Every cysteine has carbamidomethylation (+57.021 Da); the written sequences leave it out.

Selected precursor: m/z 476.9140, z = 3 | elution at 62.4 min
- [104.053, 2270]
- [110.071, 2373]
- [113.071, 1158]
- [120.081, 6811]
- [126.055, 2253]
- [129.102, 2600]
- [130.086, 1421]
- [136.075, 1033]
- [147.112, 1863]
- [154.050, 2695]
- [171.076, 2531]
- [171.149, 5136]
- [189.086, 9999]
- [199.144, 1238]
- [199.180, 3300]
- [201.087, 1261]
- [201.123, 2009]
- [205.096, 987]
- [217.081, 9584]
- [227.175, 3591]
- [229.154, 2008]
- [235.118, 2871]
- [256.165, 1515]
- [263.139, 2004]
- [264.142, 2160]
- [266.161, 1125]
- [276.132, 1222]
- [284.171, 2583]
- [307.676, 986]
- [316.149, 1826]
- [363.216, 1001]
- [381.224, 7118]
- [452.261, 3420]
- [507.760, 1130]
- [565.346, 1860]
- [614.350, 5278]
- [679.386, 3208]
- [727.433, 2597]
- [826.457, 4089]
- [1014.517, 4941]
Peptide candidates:
  SEVVGMFNIAPHK, almost certain, 99%
Elemental formula: C64H101N17O18S
Mass error: -2.1 ppm
Bonds covered: 10 of 12
Measured neutral mass: 1427.720 Da
Residues whose order the peaks leave open: S1-E2, G5-M6
Peak identities: 147.11 is y1, 284.17 is y2, 381.22 is y3, 452.26 is y4, 565.35 is y5, 679.39 is y6, 826.46 is y7, 1014.52 is y9, 507.76 is y9++, 217.08 is b2, 316.15 is b3, 129.10 is y1-H2O, 130.09 is y1-NH3, 266.16 is y2-H2O, 363.22 is y3-H2O, 189.09 is a2, 171.15 is VV-CO internal, 199.14 is VV internal, 235.12 is PH internal, 256.17 is VVG internal, 104.05 is Imm-M, 110.07 is Imm-H, 120.08 is Imm-F

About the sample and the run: The origin of the sample is Homo sapiens. The sample: material: lung tissue; clinical group: adjacent non-malignant lung tissue; method: nanoLC-MS/MS, Q Exactive Plus, data-dependent, label-free. Fragmented using HCD.